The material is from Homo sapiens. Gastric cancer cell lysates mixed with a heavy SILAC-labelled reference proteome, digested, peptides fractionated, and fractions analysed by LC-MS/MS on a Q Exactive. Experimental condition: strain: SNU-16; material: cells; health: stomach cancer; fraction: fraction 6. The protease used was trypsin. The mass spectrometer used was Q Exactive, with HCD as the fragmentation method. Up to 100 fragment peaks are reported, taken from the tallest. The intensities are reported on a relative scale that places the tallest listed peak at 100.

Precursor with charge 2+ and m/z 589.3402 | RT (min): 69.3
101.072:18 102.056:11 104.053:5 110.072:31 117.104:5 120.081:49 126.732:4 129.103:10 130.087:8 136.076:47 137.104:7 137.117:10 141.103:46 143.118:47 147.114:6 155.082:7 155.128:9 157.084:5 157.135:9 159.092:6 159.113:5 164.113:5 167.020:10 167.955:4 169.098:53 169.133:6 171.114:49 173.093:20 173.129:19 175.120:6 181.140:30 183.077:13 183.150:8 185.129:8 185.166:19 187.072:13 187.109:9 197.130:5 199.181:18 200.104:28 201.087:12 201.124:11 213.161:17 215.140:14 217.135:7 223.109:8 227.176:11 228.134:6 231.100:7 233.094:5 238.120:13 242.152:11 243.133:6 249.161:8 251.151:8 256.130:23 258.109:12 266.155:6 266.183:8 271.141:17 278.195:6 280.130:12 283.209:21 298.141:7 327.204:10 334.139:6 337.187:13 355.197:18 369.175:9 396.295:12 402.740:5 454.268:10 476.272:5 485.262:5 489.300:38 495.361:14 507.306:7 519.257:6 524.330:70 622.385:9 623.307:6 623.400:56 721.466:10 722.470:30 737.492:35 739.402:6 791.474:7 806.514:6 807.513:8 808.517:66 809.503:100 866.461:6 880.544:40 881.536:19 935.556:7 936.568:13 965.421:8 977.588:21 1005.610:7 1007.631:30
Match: EAPASVVPFVR[Label:13C(6)]
Reliability: 99%
Monoisotopic mass: 1176.6598 Da
Precursor error: +5.1 ppm
Share of listed intensity explained: 36%
Bonds covered: 7 of 10
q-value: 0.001
Precursor neutral mass: 1176.666 Da
Order not shown by the fragments: E1-A2, P8-V10
Fragment assignments: 181.140 -> y1 | 524.330 -> y4 | 623.400 -> y5 | 722.470 -> y6 | 809.503 -> y7 | 880.544 -> y8 | 977.588 -> y9 | 489.300 -> y9^2 | 201.087 -> b2 | 298.141 -> b3 | 369.175 -> b4 | 164.113 -> y1-NH3 | 507.306 -> y4-NH3 | 183.077 -> b2-H2O | 280.130 -> b3-H2O | 102.056 -> a1 | 173.093 -> a2 | 238.120 -> internal PAS-H2O | 256.130 -> internal PAS | 355.197 -> internal PASV | 454.268 -> internal PASVV | 120.081 -> F immonium